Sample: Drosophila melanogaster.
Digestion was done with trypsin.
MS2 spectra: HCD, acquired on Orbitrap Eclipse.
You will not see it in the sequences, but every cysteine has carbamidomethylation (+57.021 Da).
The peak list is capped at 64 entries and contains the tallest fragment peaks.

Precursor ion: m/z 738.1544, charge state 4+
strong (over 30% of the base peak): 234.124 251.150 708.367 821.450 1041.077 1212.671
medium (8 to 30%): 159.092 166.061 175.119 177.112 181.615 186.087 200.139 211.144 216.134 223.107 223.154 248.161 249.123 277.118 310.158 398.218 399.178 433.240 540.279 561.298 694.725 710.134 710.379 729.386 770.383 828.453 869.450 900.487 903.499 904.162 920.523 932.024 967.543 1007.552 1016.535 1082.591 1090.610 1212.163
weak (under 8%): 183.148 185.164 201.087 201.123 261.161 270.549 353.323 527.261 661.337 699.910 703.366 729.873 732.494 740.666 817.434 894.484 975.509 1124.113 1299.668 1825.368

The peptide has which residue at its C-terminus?
K, lysine.

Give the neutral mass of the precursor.
With 1.00728 as the proton mass, (m/z − 1.00728) × 4 = 2948.588 Da.

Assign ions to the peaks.
y2 at 248.16, y4 at 433.24, y5 at 561.30, y6 at 708.37, y7 at 821.45, y8 at 920.52, y9 at 1007.55, y17^2 at 932.02, y18^2 at 967.54, y19^2 at 1041.08, y20^2 at 1090.61, y23^2 at 1212.16, y25^3 at 900.49, b2 at 251.15, b3 at 398.22, b4 at 527.26, b7 at 770.38, b8 at 869.45, y8-NH3 at 903.50, a2 at 223.15, internal AN at 186.09, internal SI at 201.12, internal SK at 216.13, internal FE-CO at 249.12, internal LF at 261.16, internal FE at 277.12, y23^2+i at 1212.67

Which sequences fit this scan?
{"LHFESGVVFANGIRSISKSVLFQGQTK": "99%"}

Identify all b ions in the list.
b2, b3, b4, b7 and b8.

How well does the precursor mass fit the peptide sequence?
Calculated m/z 738.1541 implies an error of +0.4 ppm.

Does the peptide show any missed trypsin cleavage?
Uncut after R14 and K18; total 2.